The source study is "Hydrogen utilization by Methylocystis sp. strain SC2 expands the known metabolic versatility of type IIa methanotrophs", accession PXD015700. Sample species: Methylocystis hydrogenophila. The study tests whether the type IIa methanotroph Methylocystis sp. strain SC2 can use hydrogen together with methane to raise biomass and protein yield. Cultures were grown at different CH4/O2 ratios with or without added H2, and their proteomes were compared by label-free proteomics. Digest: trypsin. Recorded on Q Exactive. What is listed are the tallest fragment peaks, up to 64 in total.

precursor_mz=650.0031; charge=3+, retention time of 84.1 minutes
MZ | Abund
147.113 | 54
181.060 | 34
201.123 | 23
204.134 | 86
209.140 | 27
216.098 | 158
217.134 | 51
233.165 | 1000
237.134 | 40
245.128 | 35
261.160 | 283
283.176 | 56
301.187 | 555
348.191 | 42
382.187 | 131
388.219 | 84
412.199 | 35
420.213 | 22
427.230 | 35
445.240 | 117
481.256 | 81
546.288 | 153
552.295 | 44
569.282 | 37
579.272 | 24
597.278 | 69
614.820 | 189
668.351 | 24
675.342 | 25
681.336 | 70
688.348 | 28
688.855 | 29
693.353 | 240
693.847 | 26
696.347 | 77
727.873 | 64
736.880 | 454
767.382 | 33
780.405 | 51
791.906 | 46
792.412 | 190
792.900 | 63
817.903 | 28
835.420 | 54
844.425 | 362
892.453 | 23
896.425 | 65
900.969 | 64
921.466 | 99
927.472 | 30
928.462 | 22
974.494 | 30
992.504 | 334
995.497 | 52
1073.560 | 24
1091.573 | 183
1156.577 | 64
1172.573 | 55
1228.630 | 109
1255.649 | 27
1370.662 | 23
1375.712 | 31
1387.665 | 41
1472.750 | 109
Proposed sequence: FLSQPFHVAEVFTGSPGK
Confidence: 99%
Alternatives: n/a
Calculated monoisotopic mass: 1946.9890 Da; Precursor mass error: -0.8 ppm; Bond coverage: 17 of 17; Measured neutral mass: 1946.987 Da
Marked peaks:
147.113  y1
201.123  int LS
204.134  y2
209.140  int HV-CO
216.098  int SQ
217.134  int PF-CO
233.165  a2
237.134  int HV
245.128  int PF
261.160  b2
283.176  y3-H2O
301.187  y3
348.191  b3
382.187  int PFH
388.219  y4
420.213  b7-H2O²⁺
427.230  y5-H2O
445.240  y5
481.256  int PFHV
546.288  y6
552.295  int PFHVA
614.820  y12²⁺
675.342  y7-H2O
681.336  int PFHVAE
688.348  y13²⁺
688.855  y13²⁺ 13C
693.353  y7
727.873  y14-H2O²⁺
736.880  y14²⁺
791.906  y15-H2O²⁺
835.420  y16-H2O²⁺
844.425  y16²⁺
900.969  y17²⁺
921.466  y9
974.494  y10-H2O
992.504  y10
1073.560  y11-H2O
1091.573  y11
1156.577  b10
1228.630  y12
1255.649  b11
1375.712  y13
1472.750  y14